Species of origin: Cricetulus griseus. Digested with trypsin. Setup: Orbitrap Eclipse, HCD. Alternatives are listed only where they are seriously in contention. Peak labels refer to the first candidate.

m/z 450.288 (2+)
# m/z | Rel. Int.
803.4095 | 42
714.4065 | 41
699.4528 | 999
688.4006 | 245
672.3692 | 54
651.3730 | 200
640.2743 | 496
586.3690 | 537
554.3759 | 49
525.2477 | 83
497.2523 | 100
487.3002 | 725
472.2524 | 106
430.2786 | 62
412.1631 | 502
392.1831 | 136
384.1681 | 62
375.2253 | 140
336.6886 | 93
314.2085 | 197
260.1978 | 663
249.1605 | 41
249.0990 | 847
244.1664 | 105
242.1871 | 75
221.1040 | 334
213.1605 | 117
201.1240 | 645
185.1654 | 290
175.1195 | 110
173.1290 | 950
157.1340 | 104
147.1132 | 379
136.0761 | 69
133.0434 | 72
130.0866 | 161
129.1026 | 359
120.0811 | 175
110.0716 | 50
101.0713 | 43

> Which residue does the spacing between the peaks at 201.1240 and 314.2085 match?
The residue matching the gap of 113.0845 is leucine or isoleucine (L/I), residue mass 113.0841.

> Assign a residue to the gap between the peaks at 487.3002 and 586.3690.
Gap 99.0688: valine (V), residue mass 99.0684.

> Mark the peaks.
y(7)+ = 699.4528, a(2)+ = 173.1290, y(5)+ = 487.3002, b(2)+ = 201.1240, y(6)+ = 586.3690, internal VL-CO = 185.1654, b(3)+ = 314.2085, internal VL = 213.1605, y(1)+ = 175.1195, y(4)+ = 430.2786

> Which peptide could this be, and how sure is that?
TVLVGGVVR - secure